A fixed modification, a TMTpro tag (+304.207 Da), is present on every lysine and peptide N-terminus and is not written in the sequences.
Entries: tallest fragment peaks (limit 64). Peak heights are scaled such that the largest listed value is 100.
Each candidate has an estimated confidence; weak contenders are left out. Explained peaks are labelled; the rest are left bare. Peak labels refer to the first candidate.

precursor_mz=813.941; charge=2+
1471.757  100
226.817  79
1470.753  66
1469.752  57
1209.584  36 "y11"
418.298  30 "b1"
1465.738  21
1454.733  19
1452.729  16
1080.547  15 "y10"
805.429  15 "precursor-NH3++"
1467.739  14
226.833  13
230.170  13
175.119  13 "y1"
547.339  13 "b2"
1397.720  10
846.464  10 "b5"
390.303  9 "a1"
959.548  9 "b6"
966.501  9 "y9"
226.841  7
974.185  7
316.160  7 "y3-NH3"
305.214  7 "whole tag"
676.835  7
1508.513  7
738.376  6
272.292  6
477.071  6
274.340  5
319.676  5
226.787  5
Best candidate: IENGQLFTSGTR
Estimated confidence: 0.99
PTMs: only the fixed ones
Formula: C64[13C]7H116N18[15N]2O23
Intensity explained: 27%
Backbone bonds with an ion: 6 of 11
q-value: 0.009
Protein match: DUF4382 domain-containing protein (Bd2301, Q6MKT2)
Protein's organism: Bdellovibrio bacteriovorus
Order not fixed by the main ion series: G4-Q5, F7-T11

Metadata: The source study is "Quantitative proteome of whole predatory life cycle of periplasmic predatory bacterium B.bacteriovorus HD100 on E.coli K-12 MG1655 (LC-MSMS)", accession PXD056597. In terms of species, the sample is from Bdellovibrio bacteriovorus HD100. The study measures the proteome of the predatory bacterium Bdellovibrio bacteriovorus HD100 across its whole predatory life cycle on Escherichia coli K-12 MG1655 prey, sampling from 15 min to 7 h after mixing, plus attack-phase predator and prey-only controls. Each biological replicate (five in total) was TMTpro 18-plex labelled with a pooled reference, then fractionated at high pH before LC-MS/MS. Protease for the digest: trypsin. Acquired on Orbitrap Fusion Lumos.